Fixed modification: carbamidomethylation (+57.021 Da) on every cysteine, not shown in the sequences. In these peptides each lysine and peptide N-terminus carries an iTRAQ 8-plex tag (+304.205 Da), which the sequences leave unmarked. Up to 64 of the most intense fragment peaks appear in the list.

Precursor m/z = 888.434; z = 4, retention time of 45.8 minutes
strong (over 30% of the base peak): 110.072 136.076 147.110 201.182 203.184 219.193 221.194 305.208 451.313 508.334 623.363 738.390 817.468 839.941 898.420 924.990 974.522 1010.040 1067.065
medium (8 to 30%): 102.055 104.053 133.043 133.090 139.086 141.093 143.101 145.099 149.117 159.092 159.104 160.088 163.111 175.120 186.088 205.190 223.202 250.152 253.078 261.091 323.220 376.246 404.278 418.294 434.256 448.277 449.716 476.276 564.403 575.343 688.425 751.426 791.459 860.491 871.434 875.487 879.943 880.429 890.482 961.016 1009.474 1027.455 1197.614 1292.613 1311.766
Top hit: GNVLEPQGIVHDDVAVANMEMECDN(deam)GK, 99%
Modified residues: deamidation on N25
Molecular formula: C134[13C]14H240N40[15N]2O52S3
Calculated mass: 3549.6999 Da
Matched intensity: 50%
Backbone bonds with an ion: 16 of 26
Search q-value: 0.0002
From protein: Uncharacterized protein (C7M84_007383, A0A3R7QPS5)
Species: Penaeus vannamei
Matched peaks:
102.055: immonium E
104.053: immonium M
110.072: immonium H
133.043: immonium C(cam)
186.088: int QG
261.091: int ME
448.277: a2
449.716: y5^2+
451.313: y1
476.276: b2
508.334: y2
575.343: b3
623.363: y3
688.425: b4
738.390: y4
817.468: b5
839.941: b13^2+
898.420: y5
924.990: b15^2+
974.522: b16^2+
1010.040: b17^2+
1027.455: y6
1067.065: b18^2+
1311.766: b10

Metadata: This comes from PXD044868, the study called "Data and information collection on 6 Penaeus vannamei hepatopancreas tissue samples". Sample source (organism): Penaeus vannamei. Shrimp (Penaeus vannamei) were injected with dsRNA against interferon regulatory factor (PvIRF) or control EGFP dsRNA, then infected with white spot syndrome virus 12 h later. Hepatopancreas was collected 12 h after infection, pooled into three subgroups per group, and profiled by iTRAQ quantitative proteomics. Sample conditions: material: hepatopancreas; treatment: white spot syndrome virus infection; time: 12 h post infection. Peptides were generated by digestion with trypsin. Acquisition instrument: Q Exactive HF.